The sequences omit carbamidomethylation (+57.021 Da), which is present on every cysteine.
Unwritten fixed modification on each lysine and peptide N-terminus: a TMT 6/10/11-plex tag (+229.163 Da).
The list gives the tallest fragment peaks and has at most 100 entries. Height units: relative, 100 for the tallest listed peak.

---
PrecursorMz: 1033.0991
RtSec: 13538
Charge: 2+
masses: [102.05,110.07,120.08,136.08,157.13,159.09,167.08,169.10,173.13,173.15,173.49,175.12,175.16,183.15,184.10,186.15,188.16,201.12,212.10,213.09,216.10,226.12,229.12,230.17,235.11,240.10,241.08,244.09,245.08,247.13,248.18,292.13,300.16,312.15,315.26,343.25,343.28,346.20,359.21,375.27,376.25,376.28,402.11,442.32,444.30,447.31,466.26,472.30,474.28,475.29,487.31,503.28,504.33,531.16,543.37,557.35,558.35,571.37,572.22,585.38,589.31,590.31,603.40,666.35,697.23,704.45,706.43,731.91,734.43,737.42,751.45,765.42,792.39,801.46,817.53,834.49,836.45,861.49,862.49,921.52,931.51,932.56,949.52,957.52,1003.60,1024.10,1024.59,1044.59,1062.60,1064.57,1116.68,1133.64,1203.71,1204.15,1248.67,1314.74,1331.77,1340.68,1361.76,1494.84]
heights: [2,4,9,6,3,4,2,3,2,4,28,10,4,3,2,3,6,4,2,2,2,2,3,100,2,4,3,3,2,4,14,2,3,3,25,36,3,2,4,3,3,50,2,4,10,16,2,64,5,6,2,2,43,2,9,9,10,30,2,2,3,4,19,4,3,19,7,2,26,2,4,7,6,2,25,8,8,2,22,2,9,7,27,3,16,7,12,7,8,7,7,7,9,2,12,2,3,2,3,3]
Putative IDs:
#1 LEVYQSIADLTVGAK | 99%
Mods: only the fixed ones; Monoisotopic mass: 2064.1873 Da; Bonds covered: 14 of 14; Observed mass: 2064.184 Da; Order taken from the database: none
Peaks accounted for:
y1+: 376.28
y2+: 447.31
y3+: 504.33
y4+: 603.40
y5+: 704.45
y6+: 817.53
y7+: 932.56
y8+: 1003.60
y9+: 1116.68
y10+: 1203.71
y11+: 1331.77
y12+: 1494.84
b1+: 343.25
b2+: 472.30
b3+: 571.37
b4+: 734.43
b5+: 862.49
b6+: 949.52
b7+: 1062.60
b8+: 1133.64
b9+: 1248.67
b10+: 1361.76
y3-NH3+: 487.31
y11-NH3+: 1314.74
b6-H2O+: 931.51
b7-H2O+: 1044.59
a1+: 315.26
a2+: 444.30
a3+: 543.37
a4+: 706.43
a5+: 834.49
a6+: 921.52
precursor-H2O++: 1024.10
precursor-NH3++: 1024.59
internal SI-CO: 173.13
internal SI: 201.12
internal QS: 216.10
internal EV: 229.12
internal YQ: 292.13
internal IAD: 300.16
immonium E: 102.05
immonium Y: 136.08
cleaved tag: 230.17

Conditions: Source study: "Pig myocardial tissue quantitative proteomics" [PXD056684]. Biological source: Sus scrofa domesticus. Conditions of this sample: strain: Large White; material: myocardial tissue. Enzyme: trypsin. Instrument: Orbitrap Fusion; fragmentation: HCD.